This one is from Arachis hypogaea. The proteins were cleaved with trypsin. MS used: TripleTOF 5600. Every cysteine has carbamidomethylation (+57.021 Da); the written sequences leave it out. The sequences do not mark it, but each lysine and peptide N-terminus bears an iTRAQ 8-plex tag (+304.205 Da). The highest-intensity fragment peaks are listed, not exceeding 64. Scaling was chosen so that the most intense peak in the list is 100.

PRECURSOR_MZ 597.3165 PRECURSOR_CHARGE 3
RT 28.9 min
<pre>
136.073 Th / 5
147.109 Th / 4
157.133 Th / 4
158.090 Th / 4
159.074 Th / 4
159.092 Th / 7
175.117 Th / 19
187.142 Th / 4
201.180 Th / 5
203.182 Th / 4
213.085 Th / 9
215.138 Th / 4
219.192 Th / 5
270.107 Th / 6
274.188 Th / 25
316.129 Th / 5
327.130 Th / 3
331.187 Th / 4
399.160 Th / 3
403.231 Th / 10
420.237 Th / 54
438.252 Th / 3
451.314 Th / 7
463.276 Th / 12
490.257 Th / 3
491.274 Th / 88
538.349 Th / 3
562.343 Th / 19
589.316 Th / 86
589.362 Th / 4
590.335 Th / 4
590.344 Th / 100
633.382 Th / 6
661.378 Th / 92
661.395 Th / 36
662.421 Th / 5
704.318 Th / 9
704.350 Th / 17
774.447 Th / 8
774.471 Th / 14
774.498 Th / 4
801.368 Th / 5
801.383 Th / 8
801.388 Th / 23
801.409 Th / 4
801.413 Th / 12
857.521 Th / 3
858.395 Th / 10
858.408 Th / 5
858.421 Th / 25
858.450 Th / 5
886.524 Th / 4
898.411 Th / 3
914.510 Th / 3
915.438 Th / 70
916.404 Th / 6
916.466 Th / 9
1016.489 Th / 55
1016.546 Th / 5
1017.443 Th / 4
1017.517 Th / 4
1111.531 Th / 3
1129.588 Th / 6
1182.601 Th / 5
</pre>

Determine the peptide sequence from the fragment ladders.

The precursor at m/z 597.3165 with charge 3+ has a neutral mass of 1788.928 Da.

y ladder, read from the C-terminal end, beginning with water plus a proton (19.018):
y1 175.117: +156.099 = R
y2 274.188: +99.071 = V
y3 403.231: +129.043 = E
y4 589.316: +186.085 = W
y5 704.350: +115.034 = D
y6 801.388: +97.038 = P
y7 858.408: +57.020 = G
y8 915.438: +57.030 = G
y9 1016.489: +101.051 = T
Going from the last y ion to the whole peptide (MH+): 773.45 = residues not identified by this step

Reading the b ions from the N-terminus, with a proton (1.007) as the start:
b1 420.237: +419.230 = D with the terminal +304.21
b2 491.274: +71.037 = A
b3 590.344: +99.070 = V
b4 661.378: +71.034 = A
b5 774.471: +113.093 = L/I

For the matched peptide, DAVALTGGPDWEVR, the calculated mass is 1788.931 Da. Caveat: nothing in these steps tells L from I.

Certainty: almost certain, 99%
Marked peaks:
m/z 158.090: y1-NH3+
m/z 159.092: immonium W
m/z 175.117: y1+
m/z 187.142: internal LT-CO
m/z 213.085: internal PD
m/z 215.138: internal LT
m/z 270.107: internal GPD
m/z 274.188: y2+
m/z 316.129: internal WE
m/z 327.130: internal GGPD
m/z 403.231: y3+
m/z 420.237: b1+
m/z 463.276: a2+
m/z 491.274: b2+
m/z 562.343: a3+
m/z 589.316: y4+
m/z 590.344: b3+
m/z 661.378: b4+
m/z 704.350: y5+
m/z 774.471: b5+
m/z 801.388: y6+
m/z 858.408: y7+
m/z 898.411: y8-NH3+
m/z 914.510: b7-H2O+
m/z 915.438: y8+
m/z 1016.489: y9+
m/z 1111.531: y10-H2O+
m/z 1182.601: y11-H2O+